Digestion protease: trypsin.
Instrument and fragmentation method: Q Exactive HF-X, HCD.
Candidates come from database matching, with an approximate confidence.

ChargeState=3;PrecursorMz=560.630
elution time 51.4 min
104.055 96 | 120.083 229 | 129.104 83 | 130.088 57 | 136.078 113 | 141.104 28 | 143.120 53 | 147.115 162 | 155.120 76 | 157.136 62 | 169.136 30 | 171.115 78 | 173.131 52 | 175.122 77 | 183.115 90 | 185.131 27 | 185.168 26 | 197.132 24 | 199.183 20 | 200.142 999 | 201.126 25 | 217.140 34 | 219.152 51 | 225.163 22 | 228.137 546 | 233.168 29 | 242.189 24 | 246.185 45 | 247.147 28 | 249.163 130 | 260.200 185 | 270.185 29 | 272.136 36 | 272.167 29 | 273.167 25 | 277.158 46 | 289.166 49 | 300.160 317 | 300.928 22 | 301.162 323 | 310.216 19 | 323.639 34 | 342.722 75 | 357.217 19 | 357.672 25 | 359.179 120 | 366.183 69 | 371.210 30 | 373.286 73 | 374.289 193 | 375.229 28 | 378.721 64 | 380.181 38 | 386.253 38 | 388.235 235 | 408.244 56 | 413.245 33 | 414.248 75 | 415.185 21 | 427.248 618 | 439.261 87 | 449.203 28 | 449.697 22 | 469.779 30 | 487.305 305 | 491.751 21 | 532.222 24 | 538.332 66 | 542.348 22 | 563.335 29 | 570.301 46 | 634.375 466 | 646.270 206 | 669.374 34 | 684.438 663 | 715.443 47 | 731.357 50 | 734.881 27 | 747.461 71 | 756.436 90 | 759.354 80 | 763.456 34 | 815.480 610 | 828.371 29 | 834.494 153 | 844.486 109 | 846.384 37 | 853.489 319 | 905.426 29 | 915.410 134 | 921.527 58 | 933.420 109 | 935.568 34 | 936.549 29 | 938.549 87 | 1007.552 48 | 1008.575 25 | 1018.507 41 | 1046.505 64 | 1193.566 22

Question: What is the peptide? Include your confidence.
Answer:
  MRDENLSSLFVVNR, 0.99

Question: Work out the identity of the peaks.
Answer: 175.122: y1 +R, 289.166: y2 +N, 388.235: y3 +V, 487.305: y4 +V, 634.375: y5 +F, 747.461: y6 +L, 834.494: y7 +S, 921.527: y8 +S, 532.222: b4, 646.270: b5 +N, 323.639: b5 2+, 759.354: b6 +L, 380.181: b6 2+, 846.384: b7 +S, 933.420: b8 +S, 1046.505: b9 +L, 272.136: y2-NH3, 371.210: y3-NH3, 828.371: b7-H2O, 415.185: b7-NH3 2+, 915.410: b8-H2O, 731.357: a6, 905.426: a8, 1018.507: a9, 104.055: imm(M), 120.083: imm(F)

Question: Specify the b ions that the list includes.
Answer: b4, b5, b6, b7, b8 and b9.